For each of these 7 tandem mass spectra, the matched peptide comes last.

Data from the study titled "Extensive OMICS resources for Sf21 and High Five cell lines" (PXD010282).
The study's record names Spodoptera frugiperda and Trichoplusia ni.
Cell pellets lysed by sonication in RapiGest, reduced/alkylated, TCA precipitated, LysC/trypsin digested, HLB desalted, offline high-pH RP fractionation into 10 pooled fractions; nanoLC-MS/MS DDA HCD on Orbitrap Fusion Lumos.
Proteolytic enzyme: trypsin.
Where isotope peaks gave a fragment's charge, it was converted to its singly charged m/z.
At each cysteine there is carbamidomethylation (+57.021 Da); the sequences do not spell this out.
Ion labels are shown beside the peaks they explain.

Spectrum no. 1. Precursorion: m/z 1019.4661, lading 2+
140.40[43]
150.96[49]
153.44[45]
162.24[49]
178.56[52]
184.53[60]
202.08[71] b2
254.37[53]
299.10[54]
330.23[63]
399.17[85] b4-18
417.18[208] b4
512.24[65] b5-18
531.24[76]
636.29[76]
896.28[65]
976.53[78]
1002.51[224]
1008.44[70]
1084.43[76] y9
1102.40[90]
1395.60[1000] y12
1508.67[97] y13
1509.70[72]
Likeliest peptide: NSSQILPVDDTNSEEDFK [fairly confident, 90%]
Bond coverage: 5 of 17 | Order not shown by the fragments: N1-S2, S3-Q4, P7-D9, D10-K18

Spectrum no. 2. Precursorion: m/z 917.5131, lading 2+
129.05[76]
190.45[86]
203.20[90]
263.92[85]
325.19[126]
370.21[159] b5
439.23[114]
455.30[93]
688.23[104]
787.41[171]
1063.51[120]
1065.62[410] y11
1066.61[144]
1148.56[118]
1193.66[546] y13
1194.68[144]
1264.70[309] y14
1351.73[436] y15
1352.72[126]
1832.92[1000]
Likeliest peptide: LAGGALSAGAGGGPAPLILDR [fairly confident, 90%]
Bond coverage: 5 of 20 | Order not shown by the fragments: L1-A5, G9-A10, G11-R21

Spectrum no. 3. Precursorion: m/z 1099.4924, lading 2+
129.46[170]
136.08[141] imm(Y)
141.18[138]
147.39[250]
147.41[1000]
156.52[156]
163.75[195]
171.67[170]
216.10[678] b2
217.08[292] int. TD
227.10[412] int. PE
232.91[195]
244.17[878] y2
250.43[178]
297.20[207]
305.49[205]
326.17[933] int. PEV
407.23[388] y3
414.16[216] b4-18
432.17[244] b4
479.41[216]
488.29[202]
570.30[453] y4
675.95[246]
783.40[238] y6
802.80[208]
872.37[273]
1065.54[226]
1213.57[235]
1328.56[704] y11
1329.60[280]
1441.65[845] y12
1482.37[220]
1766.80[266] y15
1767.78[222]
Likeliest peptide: NTDTPEVLDAEDDNVYYPK [fairly confident, 90%]
Bond coverage: 8 of 18 | Order not shown by the fragments: N1-T2, D3-T4, P5-V7, D9-D13, N14-V15, P18-K19

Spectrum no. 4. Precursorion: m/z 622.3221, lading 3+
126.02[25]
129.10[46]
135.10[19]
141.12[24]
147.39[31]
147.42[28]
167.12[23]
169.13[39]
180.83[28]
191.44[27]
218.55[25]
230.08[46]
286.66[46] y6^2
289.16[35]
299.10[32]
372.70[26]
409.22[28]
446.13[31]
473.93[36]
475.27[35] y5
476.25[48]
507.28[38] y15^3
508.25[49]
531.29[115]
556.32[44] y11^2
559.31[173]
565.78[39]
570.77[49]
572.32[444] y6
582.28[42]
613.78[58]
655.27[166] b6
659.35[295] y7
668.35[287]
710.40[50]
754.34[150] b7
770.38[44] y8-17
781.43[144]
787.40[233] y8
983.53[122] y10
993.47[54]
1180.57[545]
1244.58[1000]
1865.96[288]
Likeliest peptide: DTETHAVKPVQSPTAAGR [fairly confident, 90%]
Bond coverage: 8 of 17 | Order not shown by the fragments: D1-E3, T4-A6, P9-V10, T14-R18

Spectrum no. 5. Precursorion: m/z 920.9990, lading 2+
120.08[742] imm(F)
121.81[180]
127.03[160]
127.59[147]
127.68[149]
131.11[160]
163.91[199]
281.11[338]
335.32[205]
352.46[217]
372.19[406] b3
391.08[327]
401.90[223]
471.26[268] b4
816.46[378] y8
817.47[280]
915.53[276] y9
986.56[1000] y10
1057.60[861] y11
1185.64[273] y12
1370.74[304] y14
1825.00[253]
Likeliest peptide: (pyro)-QFIVGQQAAVETVAAAVR [fairly confident, 90%]
Bond coverage: 7 of 17 | Order not shown by the fragments: Q1-I3, G5-Q6, E11-R18

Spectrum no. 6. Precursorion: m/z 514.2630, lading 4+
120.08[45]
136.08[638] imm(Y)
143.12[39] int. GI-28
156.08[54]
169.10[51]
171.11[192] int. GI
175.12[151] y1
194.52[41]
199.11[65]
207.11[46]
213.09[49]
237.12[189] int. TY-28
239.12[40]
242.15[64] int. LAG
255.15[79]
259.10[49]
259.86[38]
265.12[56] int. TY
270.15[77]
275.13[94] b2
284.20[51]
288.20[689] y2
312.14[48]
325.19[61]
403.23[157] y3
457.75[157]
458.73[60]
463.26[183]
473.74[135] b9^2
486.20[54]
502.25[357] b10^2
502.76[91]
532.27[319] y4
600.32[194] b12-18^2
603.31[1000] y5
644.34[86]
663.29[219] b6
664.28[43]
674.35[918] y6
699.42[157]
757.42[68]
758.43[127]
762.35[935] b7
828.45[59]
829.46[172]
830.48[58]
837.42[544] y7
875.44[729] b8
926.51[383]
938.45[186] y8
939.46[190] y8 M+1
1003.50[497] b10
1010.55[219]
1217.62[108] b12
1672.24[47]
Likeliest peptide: HHTETGVLAGITYAAEDIR [confident, 99%]
Bond coverage: 14 of 18 | Order not shown by the fragments: T3-G6

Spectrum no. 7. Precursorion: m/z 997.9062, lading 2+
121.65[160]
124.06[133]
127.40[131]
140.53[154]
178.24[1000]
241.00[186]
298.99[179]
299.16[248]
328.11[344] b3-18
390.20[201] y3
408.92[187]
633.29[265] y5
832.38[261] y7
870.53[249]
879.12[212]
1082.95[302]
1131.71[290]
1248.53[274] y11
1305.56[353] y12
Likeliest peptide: ESETNEGTEGEAQDQQDK [fairly confident, 90%]
Bond coverage: 5 of 17 | Order not shown by the fragments: E1-E6, T8-E11, A12-Q13, D14-Q15, Q16-K18